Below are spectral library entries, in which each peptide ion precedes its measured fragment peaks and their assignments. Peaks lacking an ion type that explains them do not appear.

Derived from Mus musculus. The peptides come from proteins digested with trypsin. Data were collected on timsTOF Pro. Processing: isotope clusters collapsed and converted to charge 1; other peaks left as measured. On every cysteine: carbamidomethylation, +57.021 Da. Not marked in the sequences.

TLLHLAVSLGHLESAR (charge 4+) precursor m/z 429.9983
1389.748  6 [y13+],
1068.577  18 [y10+],
969.507  30 [y9+],
951.504  3 [y9-H2O+],
882.476  5 [y8+],
769.393  66 [y7+],
752.364  5 [y7-NH3+],
748.470  3 [b7+],
712.369  24 [y6+],
649.396  5 [b6+],
578.363  10 [b5+],
575.313  100 [y5+],
560.357  8 [b5-H2O+],
550.371  5 [a5+],
485.257  11 [y9++],
477.320  6 [int LLHL],
465.279  7 [b4+],
462.229  38 [y4+],
435.271  8 [int LHLA],
421.255  10 [int HLAV],
385.196  3 [y7++],
364.235  20 [int LLH],
333.187  18 [y3+],
322.187  4 [int HLA],
308.170  9 [int LGH],
251.149  17 [int LH],
229.127  4 [y2-NH3+],
195.087  3 [int GH]
Match confidence: 99%